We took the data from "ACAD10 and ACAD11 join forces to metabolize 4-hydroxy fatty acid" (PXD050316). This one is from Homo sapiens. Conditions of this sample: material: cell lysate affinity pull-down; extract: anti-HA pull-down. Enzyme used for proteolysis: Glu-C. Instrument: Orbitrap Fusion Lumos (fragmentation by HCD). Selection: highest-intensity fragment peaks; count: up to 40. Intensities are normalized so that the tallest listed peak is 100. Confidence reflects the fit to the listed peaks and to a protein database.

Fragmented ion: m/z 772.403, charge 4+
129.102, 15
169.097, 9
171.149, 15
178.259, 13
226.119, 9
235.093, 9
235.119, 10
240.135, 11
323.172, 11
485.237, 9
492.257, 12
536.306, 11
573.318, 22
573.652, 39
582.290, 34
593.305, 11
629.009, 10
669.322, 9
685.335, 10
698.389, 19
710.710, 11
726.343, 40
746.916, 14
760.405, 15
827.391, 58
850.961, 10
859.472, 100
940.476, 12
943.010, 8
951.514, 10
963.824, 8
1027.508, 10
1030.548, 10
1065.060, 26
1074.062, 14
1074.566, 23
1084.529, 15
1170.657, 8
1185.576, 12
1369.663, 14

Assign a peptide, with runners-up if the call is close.
- VVKDRTQQSKPQPPQPSTGSLTGSPHLSE (99%)

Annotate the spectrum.
171.15 a2, 226.12 internal-PQ, 235.09 y2, 235.12 internal-PH, 323.17 internal-PQP, 485.24 y4, 573.32 b15+++, 573.65 b15+++ 13C, 582.29 y5, 669.32 y6, 685.34 y14++, 698.39 b12++, 726.34 y7, 746.92 b13++, 827.39 y8, 850.96 b15-NH3++, 859.47 b15++, 940.48 y9, 943.01 b17-NH3++, 951.51 b17++, 1027.51 y10, 1030.55 b19++, 1065.06 b20-H2O++, 1074.06 b20++, 1074.57 b20++ 13C, 1084.53 y11, 1170.66 b10, 1185.58 y12, 1369.66 y14

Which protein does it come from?
FERM, ARHGEF and pleckstrin domain-containing protein 1 (FARP1, Q9Y4F1), residues 454 to 482.